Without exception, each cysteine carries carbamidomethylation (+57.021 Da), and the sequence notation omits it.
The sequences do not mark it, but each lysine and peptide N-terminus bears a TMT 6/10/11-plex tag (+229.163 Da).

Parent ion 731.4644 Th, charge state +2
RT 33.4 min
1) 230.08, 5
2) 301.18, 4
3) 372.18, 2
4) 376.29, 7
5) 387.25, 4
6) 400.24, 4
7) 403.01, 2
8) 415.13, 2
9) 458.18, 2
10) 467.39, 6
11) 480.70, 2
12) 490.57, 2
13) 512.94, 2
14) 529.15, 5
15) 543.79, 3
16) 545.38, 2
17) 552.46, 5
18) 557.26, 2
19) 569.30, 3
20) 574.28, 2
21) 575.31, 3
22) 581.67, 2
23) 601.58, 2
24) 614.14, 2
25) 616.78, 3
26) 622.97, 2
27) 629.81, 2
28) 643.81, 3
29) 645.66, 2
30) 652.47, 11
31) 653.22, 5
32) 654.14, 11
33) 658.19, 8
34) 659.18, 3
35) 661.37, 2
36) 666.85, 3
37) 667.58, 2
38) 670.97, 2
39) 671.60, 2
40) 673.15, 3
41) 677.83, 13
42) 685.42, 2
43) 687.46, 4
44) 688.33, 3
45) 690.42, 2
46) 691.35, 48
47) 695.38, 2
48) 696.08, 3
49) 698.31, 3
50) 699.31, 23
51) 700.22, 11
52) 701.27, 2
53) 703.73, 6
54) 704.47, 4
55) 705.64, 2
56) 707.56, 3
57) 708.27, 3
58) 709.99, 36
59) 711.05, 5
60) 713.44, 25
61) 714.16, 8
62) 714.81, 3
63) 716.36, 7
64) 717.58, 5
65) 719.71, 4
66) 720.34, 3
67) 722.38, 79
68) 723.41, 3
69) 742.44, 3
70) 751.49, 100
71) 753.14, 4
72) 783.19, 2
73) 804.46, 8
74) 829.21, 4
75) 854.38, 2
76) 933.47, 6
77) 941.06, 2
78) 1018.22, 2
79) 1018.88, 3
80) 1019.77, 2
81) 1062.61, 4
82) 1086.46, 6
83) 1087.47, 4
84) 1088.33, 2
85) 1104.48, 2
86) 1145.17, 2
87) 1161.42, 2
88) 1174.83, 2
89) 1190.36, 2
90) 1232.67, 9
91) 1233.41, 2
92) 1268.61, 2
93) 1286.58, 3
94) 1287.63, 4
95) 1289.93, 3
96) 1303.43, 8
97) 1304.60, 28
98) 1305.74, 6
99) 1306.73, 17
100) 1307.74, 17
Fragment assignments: 376.29 -> y1; 804.46 -> y3; 933.47 -> y4; 1062.61 -> y5; 301.18 -> b1; 400.24 -> b2; 529.15 -> b3; 658.19 -> b4; 1086.46 -> b6; 716.36 -> y2-NH3; 722.38 -> precursor-H2O²⁺; 659.18 -> b4 isotope; 1087.47 -> b6 isotope
Interpretation: AVEEAKK
Conf.: very likely
Not ruled out: nothing close
Calculated mass: 1460.9171 Da; Precursor mass error: -2.0 ppm; Share of listed intensity explained: 20%; Neutral mass: 1460.914 Da; Residues the ladder does not order: A5-K6

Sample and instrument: The sample was prepared from Mus musculus. Hippocampus lysis, trypsin digestion, TMT 10-plex labelling, pooling, C18 cleanup, sequential TiO2/Fe-NTA phosphoenrichment (flow-through for total proteome), high-pH reversed-phase fractionation; DDA on Orbitrap Eclipse with HCD MS2 or SPS MS3. Sample details: strain: C57BL/6J background; material: hippocampus; time: postnatal day 20; extract: total proteome (phospho-enrichment flow-through), high-pH reversed-phase fraction; tmt mix: 5 control and 5 Ndr1/2 double knockout hippocampi; fraction: high-pH fraction 4. The protein sample was treated with trypsin for digestion. Note that the data were acquired on Orbitrap Eclipse with CID fragmentation. Fragments were measured at unit resolution, so match them within 0.5 m/z.